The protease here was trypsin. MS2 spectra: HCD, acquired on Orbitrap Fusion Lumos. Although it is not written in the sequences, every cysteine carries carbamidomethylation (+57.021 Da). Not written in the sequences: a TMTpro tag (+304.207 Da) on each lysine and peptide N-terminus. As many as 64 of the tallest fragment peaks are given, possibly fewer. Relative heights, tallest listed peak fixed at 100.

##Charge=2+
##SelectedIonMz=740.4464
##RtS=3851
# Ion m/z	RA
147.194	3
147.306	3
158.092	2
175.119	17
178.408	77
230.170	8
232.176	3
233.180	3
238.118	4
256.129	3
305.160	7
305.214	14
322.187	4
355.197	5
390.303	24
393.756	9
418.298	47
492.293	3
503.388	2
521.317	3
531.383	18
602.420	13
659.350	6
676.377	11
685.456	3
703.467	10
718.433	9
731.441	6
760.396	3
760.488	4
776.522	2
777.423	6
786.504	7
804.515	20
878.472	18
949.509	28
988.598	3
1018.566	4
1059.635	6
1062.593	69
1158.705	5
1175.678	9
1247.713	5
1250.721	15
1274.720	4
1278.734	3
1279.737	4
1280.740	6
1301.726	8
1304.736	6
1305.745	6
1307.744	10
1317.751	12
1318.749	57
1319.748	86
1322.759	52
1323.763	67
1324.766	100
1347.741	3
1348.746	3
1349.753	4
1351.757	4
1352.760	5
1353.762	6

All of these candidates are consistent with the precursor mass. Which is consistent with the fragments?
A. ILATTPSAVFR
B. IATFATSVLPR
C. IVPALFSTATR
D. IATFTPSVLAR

Pick A, ILATTPSAVFR. Number of matched b and y ions: 16 for A, 3 for B, 4 for C and 3 for D.

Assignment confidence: very high
Assigned peaks: 1062.593 [y10] | 418.298 [b1] | 949.509 [y9] | 390.303 [a1] | 804.515 [b5] | 878.472 [y8] | 531.383 [b2] | 175.119 [y1] | 305.214 [tag ion] | 602.420 [b3] | 676.377 [y6] | 703.467 [b4] | 786.504 [b5-18] | 305.160 [y2-17] | 659.350 [y6-17] | 777.423 [y7] | 1059.635 [b8] | 731.441 [p-18(2+)] | 355.197 [int PSAV] | 1158.705 [b9] | 322.187 [y2] | 238.118 [int PSA-18] | 685.456 [b4-18] | 256.129 [int PSA] | 988.598 [b7] | 760.396 [y7-17] | 492.293 [y4] | 158.092 [y1-17] | 503.388 [a2] | 776.522 [a5]